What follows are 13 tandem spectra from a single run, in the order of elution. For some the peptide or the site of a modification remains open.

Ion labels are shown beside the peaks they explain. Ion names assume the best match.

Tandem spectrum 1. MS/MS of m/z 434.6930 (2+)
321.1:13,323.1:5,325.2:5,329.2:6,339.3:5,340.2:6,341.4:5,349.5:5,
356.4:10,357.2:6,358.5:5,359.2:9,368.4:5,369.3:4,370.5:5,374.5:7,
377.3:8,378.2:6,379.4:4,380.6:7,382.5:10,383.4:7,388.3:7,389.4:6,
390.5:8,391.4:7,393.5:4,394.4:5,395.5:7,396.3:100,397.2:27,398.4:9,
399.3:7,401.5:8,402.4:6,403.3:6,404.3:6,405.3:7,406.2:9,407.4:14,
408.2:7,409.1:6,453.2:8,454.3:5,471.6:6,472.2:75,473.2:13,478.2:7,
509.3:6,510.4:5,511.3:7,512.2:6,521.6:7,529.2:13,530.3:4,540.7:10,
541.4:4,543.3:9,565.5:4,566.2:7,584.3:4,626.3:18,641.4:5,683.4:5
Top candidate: no peptide assigned

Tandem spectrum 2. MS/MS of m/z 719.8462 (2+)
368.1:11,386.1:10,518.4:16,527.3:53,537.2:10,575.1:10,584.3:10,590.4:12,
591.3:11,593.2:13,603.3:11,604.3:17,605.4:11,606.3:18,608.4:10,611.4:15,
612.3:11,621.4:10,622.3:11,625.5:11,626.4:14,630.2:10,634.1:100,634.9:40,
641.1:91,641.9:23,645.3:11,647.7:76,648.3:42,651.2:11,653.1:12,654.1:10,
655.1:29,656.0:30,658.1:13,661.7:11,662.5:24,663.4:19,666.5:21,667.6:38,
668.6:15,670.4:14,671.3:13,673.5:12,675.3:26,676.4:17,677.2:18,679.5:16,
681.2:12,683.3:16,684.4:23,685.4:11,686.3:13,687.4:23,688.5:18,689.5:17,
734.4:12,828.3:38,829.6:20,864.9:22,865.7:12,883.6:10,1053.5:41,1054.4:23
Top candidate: no confident match

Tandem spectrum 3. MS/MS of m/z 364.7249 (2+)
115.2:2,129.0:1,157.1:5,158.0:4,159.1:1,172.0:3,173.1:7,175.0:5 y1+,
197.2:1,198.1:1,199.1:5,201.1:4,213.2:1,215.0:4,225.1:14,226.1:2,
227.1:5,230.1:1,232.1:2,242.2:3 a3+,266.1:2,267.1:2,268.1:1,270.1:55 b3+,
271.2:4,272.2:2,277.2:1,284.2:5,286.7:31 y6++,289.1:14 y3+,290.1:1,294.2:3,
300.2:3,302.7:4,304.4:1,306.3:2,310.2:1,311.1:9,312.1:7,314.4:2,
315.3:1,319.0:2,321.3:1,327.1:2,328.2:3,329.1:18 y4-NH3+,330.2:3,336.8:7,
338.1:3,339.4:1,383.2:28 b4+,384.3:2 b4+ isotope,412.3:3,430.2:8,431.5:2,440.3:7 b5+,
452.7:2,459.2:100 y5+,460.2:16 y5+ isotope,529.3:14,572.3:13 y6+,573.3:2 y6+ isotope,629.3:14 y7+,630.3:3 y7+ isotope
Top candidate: VGIIGGGR, 0.95
Elemental formula: C31H57N11O9
Source protein: Inositol 2-dehydrogenase (mhp150, Q601Q1)

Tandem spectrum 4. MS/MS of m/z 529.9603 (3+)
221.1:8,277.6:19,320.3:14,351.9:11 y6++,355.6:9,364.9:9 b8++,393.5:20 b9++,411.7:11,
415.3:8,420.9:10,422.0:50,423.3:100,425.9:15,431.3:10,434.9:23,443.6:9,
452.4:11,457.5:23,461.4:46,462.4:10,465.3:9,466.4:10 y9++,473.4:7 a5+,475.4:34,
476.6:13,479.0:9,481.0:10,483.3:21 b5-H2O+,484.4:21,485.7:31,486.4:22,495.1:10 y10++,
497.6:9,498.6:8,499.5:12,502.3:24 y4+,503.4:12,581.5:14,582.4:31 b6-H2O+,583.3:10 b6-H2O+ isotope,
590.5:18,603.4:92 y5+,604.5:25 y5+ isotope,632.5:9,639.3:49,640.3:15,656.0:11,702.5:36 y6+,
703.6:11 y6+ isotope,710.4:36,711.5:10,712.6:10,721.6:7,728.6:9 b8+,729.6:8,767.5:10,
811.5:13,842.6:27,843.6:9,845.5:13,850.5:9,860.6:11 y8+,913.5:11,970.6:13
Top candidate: EGGRTVGAGTVTEIIK, 0.90
Elemental formula: C67H118N20O24
Source protein: Elongation factor Tu (tuf, Q600B6)

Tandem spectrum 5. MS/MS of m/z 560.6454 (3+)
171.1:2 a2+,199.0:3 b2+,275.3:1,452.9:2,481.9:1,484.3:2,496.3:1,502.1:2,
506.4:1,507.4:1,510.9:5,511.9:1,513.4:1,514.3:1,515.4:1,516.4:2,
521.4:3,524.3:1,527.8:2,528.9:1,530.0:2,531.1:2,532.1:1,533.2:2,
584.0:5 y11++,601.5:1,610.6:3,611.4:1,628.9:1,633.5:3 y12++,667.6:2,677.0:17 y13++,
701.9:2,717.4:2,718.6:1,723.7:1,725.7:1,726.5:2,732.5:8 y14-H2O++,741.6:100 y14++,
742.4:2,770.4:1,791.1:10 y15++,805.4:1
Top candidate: VVESVYATGSALIDKK, 0.90
Elemental formula: C75H126N18O25
Source protein: Inositol 2-dehydrogenase (mhp150, Q601Q1)

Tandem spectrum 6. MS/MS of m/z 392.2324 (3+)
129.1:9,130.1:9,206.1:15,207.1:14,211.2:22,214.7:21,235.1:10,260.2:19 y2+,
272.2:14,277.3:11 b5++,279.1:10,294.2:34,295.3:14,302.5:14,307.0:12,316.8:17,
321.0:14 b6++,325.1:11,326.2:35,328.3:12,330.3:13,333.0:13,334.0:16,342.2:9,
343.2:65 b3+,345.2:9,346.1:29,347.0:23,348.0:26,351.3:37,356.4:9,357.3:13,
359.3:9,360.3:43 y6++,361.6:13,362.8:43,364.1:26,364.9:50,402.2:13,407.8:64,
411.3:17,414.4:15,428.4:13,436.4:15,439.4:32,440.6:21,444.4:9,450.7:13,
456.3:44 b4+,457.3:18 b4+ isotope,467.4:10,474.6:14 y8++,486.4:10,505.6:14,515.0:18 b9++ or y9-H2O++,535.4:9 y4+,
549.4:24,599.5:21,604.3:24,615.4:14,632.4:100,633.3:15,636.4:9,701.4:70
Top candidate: KVDIPSFQLK, 0.75

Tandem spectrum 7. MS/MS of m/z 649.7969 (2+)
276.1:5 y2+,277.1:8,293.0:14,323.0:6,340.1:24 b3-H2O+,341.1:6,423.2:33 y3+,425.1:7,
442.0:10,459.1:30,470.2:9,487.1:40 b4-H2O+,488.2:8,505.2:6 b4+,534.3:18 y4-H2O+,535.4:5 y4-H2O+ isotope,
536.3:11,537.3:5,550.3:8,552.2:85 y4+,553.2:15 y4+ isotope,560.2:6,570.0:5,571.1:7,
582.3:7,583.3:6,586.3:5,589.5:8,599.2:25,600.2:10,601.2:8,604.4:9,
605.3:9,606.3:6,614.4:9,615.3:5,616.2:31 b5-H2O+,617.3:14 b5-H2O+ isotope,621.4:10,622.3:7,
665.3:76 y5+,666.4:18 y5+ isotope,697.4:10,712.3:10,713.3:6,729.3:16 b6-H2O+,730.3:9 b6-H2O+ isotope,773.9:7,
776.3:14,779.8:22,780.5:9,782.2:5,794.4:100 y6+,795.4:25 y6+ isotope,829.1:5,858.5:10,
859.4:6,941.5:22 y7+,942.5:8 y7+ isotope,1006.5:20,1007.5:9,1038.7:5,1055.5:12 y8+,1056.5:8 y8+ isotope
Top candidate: ENNFEIEFEK, 0.99
Elemental formula: C58H83N13O21
Source protein: ATP-dependent serine proteinase, heat shock protein (clpB, Q601C4)

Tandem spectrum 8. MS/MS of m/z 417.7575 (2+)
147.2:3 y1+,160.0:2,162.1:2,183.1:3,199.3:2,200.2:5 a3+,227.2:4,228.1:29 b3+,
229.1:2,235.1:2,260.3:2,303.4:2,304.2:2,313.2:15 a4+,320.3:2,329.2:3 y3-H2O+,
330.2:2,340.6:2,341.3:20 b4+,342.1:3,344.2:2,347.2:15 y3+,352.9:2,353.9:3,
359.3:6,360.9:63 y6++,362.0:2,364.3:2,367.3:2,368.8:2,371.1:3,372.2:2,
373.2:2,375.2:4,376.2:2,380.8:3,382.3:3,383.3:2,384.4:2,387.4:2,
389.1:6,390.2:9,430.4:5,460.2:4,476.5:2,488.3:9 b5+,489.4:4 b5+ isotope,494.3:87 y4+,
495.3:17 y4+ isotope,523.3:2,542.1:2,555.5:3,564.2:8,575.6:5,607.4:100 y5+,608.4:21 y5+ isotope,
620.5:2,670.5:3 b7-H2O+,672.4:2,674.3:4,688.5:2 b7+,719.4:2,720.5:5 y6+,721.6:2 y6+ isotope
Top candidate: GGIIFSIK, 0.98
Elemental formula: C40H67N9O10
Source protein: Signal recognition particle receptor FtsY (ftsY, Q602E2)

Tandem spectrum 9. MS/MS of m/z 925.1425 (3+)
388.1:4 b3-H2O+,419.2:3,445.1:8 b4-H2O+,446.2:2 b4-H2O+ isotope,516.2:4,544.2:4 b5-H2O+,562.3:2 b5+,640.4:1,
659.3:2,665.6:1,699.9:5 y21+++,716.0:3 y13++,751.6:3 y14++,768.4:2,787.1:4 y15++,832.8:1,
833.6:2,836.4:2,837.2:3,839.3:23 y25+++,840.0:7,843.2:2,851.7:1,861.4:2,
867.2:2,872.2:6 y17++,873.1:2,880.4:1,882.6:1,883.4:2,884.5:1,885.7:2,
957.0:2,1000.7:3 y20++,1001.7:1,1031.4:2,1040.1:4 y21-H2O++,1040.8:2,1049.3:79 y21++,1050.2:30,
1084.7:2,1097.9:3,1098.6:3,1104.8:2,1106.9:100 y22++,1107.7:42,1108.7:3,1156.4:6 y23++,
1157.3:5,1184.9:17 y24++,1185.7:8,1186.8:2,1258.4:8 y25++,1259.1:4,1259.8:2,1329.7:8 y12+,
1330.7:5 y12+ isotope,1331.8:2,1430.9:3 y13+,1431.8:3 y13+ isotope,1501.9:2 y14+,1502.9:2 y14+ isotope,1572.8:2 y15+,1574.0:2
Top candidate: EEFGVDPSAVAVAATPVATEEVKTEVK, 0.99
Elemental formula: C122H197N29O44
Source protein: Large ribosomal subunit protein bL12 (rplL, Q5ZZS0)

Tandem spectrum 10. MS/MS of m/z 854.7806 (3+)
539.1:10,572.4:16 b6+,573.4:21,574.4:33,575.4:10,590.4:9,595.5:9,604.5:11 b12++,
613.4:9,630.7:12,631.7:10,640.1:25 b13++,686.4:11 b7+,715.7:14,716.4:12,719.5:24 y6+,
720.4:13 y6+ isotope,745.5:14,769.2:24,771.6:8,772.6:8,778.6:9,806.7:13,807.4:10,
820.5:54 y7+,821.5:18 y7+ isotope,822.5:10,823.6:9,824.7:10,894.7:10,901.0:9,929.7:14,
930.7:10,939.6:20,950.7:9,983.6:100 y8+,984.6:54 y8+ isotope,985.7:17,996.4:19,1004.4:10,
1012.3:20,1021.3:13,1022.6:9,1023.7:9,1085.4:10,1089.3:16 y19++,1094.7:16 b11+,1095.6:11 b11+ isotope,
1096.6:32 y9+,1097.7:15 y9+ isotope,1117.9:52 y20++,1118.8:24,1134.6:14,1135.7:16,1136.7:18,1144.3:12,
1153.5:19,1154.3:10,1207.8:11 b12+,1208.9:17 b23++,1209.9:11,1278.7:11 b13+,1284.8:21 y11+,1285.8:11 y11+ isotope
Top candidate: GSIAGWNHSLALASTIYTSEDLKK, 0.99
Elemental formula: C114H180N30O37
Source protein: Phenylalanine--tRNA ligase beta subunit (pheT, Q601U6)

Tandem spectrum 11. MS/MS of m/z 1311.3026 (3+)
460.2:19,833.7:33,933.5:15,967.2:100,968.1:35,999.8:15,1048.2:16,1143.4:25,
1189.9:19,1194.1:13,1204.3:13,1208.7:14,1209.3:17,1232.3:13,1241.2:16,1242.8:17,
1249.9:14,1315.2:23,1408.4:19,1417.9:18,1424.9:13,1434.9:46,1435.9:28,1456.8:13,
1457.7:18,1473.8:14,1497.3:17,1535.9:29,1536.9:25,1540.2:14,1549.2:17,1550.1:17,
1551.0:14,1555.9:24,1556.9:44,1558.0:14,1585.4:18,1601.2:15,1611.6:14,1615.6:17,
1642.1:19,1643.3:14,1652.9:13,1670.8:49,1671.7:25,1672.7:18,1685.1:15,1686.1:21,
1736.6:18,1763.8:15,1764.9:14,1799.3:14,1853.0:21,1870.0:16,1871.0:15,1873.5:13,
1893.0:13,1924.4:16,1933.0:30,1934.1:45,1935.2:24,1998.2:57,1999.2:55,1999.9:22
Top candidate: no confident match

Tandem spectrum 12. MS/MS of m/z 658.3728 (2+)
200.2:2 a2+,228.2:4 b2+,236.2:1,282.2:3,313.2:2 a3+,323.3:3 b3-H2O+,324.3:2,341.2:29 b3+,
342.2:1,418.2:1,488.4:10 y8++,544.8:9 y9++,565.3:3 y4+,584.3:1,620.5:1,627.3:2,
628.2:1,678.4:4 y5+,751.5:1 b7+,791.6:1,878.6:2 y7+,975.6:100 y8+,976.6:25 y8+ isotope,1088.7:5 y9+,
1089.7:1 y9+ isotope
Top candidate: NLIPSIIFNER, 0.99
Elemental formula: C60H98N16O17
Source protein: DNA-directed RNA polymerase subunit beta (rpoB, Q5ZZS1)

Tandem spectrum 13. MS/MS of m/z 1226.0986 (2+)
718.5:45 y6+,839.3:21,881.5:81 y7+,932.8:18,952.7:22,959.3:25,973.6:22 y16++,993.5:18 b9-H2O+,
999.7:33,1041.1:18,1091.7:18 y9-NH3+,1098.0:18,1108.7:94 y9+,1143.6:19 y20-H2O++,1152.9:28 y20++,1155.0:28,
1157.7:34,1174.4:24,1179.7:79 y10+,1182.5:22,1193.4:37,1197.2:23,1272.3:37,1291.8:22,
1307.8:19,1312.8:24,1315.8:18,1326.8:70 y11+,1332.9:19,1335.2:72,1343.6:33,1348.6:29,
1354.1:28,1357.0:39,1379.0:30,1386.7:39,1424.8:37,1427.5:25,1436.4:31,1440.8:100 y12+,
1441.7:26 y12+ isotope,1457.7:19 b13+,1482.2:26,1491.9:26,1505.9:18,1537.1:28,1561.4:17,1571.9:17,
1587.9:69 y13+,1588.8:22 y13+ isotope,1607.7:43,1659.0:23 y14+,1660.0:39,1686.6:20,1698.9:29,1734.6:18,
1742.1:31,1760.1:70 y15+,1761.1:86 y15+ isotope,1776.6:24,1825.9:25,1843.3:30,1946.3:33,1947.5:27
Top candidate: FGTSIWTAFNFANIYNLENTK, 0.99
Elemental formula: C115H163N27O33

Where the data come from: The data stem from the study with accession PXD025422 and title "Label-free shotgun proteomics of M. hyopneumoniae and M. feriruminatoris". Species listed for the study: Mesomycoplasma hyopneumoniae 232 and Mycoplasma feriruminatoris. Recorded for this sample: strain: 232; material: cells; medium: Hayflick medium without glucose with 0.5% sodium pyruvate; time: 48 h growth. Digestion of the proteins employed trypsin. Mass spectrometer LTQ Orbitrap Velos, fragmentation CID. MS2 resolution: low (0.5 m/z tolerance).